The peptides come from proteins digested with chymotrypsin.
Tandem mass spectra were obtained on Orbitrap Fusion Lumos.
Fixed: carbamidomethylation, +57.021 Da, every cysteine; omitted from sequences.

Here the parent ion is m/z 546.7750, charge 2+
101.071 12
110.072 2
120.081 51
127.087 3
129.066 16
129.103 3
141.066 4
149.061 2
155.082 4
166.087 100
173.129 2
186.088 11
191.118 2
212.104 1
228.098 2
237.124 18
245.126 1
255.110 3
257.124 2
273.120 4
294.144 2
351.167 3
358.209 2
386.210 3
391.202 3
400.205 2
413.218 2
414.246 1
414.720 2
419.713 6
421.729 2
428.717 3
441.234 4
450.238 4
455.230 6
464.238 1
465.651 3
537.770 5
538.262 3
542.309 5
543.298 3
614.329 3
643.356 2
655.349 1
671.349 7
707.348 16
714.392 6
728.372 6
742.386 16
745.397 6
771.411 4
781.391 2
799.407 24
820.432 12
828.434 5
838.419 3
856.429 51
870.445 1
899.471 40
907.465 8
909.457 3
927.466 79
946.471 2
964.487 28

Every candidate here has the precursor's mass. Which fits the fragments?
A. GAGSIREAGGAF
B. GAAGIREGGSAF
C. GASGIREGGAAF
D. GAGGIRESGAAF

A.

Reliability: 0.99
Ion assignments: 101.071 a2, 120.081 Imm-F, 129.066 b2, 166.087 y1, 186.088 b3, 237.124 y2, 245.126 a4, 255.110 b4-H2O, 257.124 int(AGGA), 273.120 b4, 294.144 y3, 351.167 y4, 391.202 b9-H2O++, 400.205 b9++, 414.246 int(GSIR), 419.713 b10-H2O++, 428.717 b10++, 455.230 b11-H2O++, 464.238 b11++, 537.770 p-H2O++, 538.262 p-NH3++, 542.309 b6, 643.356 a7, 671.349 b7, 707.348 y7, 714.392 a8, 742.386 b8, 771.411 a9, 781.391 b9-H2O, 799.407 b9, 820.432 y8, 828.434 a10, 838.419 b10-H2O, 856.429 b10, 899.471 a11, 907.465 y9, 909.457 b11-H2O, 927.466 b11, 946.471 y10-H2O, 964.487 y10